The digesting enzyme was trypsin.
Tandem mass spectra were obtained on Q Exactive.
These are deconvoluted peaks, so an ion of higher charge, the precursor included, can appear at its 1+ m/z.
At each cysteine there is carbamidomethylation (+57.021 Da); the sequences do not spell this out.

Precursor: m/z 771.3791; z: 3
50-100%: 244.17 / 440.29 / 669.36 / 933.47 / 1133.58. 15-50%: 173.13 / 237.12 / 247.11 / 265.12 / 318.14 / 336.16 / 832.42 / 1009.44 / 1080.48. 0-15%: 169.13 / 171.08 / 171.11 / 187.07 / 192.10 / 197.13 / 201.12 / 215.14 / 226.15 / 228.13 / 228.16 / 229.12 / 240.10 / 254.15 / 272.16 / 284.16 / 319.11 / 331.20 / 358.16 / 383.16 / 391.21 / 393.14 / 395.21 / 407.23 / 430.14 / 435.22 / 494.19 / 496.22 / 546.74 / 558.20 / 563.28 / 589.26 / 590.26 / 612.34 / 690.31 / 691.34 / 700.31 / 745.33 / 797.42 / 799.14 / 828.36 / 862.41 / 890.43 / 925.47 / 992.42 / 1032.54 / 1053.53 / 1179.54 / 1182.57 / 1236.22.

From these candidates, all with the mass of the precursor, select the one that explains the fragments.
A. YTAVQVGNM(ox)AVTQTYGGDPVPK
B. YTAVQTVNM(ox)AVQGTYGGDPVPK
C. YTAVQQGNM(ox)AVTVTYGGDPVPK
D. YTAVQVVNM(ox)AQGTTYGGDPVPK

YTAVQQGNM(ox)AVTVTYGGDPVPK, labeled C.

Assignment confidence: high, 99%
Labelled peaks:
169.13 → int PV-CO
171.11 → int AV
173.13 → int VT-CO
197.13 → int PV
201.12 → int VT
226.15 → y2-H2O
228.13 → int VQ
237.12 → a2
244.17 → y2
247.11 → b2-H2O
254.15 → int TAV-H2O
265.12 → b2
272.16 → int TAV
318.14 → b3-H2O
319.11 → int GNM(ox)
336.16 → b3
393.14 → int YGGD
407.23 → a4
435.22 → b4
440.29 → y4
563.28 → b5
612.34 → y6
669.36 → y7
691.34 → b6
832.42 → y8
862.41 → b8
933.47 → y9
992.42 → b9-NH3
1009.44 → b9
1032.54 → y10
1080.48 → b10
1133.58 → y11
1179.54 → b11